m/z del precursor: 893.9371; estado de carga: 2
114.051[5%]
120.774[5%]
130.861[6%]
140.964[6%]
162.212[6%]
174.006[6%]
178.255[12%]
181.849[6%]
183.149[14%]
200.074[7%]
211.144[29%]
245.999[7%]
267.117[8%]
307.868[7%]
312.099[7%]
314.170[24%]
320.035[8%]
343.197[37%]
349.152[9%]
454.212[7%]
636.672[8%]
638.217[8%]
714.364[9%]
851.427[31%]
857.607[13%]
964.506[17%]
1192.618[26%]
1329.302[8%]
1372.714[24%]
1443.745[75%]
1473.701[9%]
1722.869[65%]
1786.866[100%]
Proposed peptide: AYNM(ox)VDIIHSVVDER(+10)
Probability: 90%
Monoisotopic mass: 1785.8595 Da; Matched intensity: 37%; From protein: Propionyl-CoA carboxylase beta chain, mitochondrial (PCCB, P05166); Location: 313-327; Measured neutral mass: 1785.860 Da
Marked peaks: 1786.866: precursor | 851.427: y7 | 1192.618: y10 | 314.170: y2 | 964.506: y8 | 714.364: y6 | 1473.701: b13 | 349.152: b3

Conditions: Sample organism: Homo sapiens. The sample: strain: Jurkat T cells with heavy-labelled Raji B cells; material: PD-1-OST affinity-purified complexes from cell lysate; extract: Strep-Tactin affinity purification. The protease used was trypsin. The instrument was Orbitrap Fusion Lumos. Multiply charged fragments may be listed at their singly charged m/z, since the data were charge-deconvoluted.